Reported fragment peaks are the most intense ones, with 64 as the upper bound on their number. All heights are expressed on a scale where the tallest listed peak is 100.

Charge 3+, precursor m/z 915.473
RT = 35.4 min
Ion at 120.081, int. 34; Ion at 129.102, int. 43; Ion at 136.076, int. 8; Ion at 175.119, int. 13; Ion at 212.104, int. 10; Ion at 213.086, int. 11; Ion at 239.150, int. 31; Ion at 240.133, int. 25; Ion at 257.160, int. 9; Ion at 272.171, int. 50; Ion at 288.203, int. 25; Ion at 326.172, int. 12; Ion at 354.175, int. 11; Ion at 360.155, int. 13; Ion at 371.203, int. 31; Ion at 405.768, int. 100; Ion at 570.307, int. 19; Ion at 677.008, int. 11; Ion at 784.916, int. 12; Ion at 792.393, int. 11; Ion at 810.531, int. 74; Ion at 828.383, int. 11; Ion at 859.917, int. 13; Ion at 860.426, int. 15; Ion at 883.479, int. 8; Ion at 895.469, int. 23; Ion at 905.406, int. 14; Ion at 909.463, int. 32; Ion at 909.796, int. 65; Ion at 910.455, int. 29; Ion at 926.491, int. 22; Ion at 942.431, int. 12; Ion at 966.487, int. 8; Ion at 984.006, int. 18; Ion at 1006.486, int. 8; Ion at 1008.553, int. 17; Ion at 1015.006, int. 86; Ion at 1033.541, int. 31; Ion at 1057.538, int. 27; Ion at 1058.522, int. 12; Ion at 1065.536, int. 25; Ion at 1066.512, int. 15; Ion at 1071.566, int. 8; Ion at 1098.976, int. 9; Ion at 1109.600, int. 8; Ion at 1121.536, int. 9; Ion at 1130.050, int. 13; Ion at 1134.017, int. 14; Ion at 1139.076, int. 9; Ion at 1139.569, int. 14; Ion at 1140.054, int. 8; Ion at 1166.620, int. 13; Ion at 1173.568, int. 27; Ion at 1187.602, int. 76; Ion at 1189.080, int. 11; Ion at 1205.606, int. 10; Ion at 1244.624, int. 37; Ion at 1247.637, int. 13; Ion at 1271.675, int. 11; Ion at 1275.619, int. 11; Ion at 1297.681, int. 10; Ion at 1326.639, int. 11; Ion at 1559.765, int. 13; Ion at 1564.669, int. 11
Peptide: QKNPYFDSTAGYVNSFDPGILVRR [fairly confident]
PTMs: none
Calculated monoisotopic mass: 2743.3718 Da
Explained intensity: 50%
Protein's organism: Akkermansia muciniphila
Observed mass: 2743.397 Da
Residues the ladder does not order: Q1-K2, S8-D17, P18-R23
Peak annotations: 175.119: y1 +R, 810.531: y7, 405.768: y7^2, 926.491: y17^2, 984.006: y18^2 +D, 1057.538: y19^2 +F, 1139.076: y20^2 +Y, 1187.602: y21^2 +P, 1244.624: y22^2 +N, 257.160: b2 +QK, 371.203: b3 +N, 1130.050: y20-H2O^2, 239.150: b2-H2O, 240.133: b2-NH3, 120.081: b2-H2O^2, 354.175: b3-NH3, 828.383: b15-NH3^2, 909.463: p-H2O^3, 909.796: p-NH3^3, 212.104: int(NP), 213.086: int(DP), 360.155: int(FDP), 136.076: imm. Y, 1139.569: y20^2+i
Looks chimeric with: KVGPGMPVEITGFSETPNVGDELVEMENERAAKK, charge 4, m/z 915.46; its peaks: 570.307: b6, 895.469: b9, 1008.553: b10, 1109.600: b11, 1166.620: b12

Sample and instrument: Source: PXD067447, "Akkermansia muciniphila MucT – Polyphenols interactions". The biological material was derived from Akkermansia muciniphila ATCC BAA-835. The study examines how the gut bacterium Akkermansia muciniphila MucT adapts at the proteome level to dietary proanthocyanidins, with attention to iron acquisition and xenosiderophore uptake. Cultures were grown in basal medium with cranberry PACs, grape skin PACs, urolithin A or a vehicle control, in triplicate, and harvested after 12 and 21 hours. Sample conditions: strain: MucT (ATCC BAA-835); material: cells; medium: basal medium; treatment: vehicle control; time: 21 h. The proteins had been digested by trypsin. Mass spectrometer: Orbitrap Exploris 480. Fragmentation method: HCD.